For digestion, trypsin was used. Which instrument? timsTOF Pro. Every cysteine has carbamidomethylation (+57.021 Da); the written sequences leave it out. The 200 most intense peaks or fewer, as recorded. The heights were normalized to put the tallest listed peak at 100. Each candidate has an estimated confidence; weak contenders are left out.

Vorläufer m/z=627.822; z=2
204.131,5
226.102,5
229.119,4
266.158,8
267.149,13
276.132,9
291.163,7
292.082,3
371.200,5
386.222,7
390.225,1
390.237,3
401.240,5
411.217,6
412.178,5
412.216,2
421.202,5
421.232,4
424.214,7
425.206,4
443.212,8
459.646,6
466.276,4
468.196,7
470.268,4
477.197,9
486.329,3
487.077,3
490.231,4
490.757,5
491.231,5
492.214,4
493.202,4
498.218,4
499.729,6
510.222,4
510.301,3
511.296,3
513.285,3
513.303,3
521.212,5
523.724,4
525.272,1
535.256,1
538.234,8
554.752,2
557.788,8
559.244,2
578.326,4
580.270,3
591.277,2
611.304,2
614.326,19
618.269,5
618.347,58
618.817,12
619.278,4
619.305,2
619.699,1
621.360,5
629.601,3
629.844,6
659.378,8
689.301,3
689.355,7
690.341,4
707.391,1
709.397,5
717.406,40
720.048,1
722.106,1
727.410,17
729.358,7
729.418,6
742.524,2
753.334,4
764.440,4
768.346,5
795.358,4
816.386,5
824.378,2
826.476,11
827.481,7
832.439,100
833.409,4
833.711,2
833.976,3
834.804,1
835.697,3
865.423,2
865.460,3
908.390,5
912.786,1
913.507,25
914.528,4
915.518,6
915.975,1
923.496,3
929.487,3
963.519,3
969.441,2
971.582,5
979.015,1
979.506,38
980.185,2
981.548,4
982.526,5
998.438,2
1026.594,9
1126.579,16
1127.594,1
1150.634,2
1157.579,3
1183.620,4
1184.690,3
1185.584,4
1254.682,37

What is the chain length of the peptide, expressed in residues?
It contains 12 residues.

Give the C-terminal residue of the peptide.
K, lysine.

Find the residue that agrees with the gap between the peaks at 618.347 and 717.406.
The gap is 99.059, which matches valine (V), residue mass 99.068.

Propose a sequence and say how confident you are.
AGFFDVDLVSGK 0.99

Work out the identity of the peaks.
y_2 = 204.131 | b_3 = 276.132 | y_3 = 291.163 | y_4 = 390.237 | DVDL internal = 443.212 | FDVD internal = 477.197 | b_5 = 538.234 | y_6 = 618.347 | p-H2O 2+ = 618.817 | p-NH3 2+ = 619.305 | y_7 = 717.406 | y_8 = 832.439 | b_8 = 865.423 | y_9 = 979.506 | y_10 = 1126.579 | y_11 = 1183.620

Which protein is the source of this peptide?
Putative auto-transporter adhesin, head GIN domain (SAMN05444388_115106, A0A1M5V383), residues 47 to 58.